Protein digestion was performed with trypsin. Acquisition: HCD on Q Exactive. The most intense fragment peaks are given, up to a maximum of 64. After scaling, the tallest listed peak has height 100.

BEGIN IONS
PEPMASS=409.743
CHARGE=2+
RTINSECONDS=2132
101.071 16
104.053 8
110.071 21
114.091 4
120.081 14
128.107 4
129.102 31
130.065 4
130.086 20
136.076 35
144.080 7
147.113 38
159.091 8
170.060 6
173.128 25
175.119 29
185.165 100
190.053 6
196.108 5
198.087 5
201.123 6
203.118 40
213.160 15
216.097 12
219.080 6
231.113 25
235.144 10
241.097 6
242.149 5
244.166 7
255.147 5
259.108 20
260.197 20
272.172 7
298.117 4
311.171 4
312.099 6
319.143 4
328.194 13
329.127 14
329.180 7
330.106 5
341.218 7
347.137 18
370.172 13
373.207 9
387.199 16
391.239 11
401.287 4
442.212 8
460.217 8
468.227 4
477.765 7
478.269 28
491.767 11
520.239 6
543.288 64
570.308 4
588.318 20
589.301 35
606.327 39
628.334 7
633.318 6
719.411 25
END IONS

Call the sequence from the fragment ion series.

The neutral mass is 817.471 Da for the 2+ precursor at m/z 409.743.

y ladder (C-terminus first), start = water + proton (19.018):
y1 147.113: +128.095 = K
y2 260.197: +113.084 = L/I
y3 391.239: +131.042 = M
y4 478.269: +87.030 = S
y5 606.327: +128.058 = Q
y6 719.411: +113.084 = L/I
Mass difference, last y ion to MH+: 99.07 = V

b fragments, read from the N-terminus, starting with one proton (1.007):
b2 213.160: +212.153 = a mass that would fit L/I + V
b3 341.218: +128.058 = Q

Matched to VIQSMLK, 817.473 Da calc. Note that the steps do not separate L from I.

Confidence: 99%
Fragment assignments:
| m/z | ion |
|---|---|
| 101.071 | imm Q |
| 104.053 | imm M |
| 129.102 | y1-H2O |
| 130.086 | y1-NH3 |
| 147.113 | y1 |
| 185.165 | a2 |
| 213.160 | b2 |
| 260.197 | y2 |
| 311.171 | int(IQS-H2O) |
| 329.127 | int(QSM-H2O) |
| 329.180 | int(IQS) |
| 341.218 | b3 |
| 347.137 | int(QSM) |
| 391.239 | y3 |
| 478.269 | y4 |
| 588.318 | y5-H2O |
| 589.301 | y5-NH3 |
| 606.327 | y5 |
| 719.411 | y6 |